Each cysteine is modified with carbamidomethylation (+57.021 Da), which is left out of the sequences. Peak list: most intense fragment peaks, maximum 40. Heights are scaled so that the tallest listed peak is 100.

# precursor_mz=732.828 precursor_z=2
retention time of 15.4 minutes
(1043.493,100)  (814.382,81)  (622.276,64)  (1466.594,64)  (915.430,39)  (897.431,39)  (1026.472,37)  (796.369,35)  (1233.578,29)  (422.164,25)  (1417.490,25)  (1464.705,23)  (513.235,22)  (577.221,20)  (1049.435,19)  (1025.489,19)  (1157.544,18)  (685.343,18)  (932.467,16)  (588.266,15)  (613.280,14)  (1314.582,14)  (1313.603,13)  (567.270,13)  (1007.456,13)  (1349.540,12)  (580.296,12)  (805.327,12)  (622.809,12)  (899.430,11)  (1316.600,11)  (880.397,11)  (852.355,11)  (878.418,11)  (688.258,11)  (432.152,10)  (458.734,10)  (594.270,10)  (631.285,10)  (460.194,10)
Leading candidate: VIQQDTETQMSAN
ID confidence: 80%
Could also be: anything else (confidence 20%)
Measured neutral mass: 1463.641 Da
Annotated peaks: 422.164: y4; 567.270: b5-NH3; 685.343: b6; 796.369: b7-H2O; 814.382: b7; 897.431: b8-H2O; 915.430: b8; 1025.489: b9-H2O; 1026.472: b9-NH3; 1043.493: b9; 1314.582: b12-H2O

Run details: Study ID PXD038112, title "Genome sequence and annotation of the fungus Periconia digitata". Sample organism: Periconia digitata. Conditions of this sample: strain: Y3 (CNCM I-4278); material: mycelium. The digestion used trypsin. Instrument | timsTOF Pro.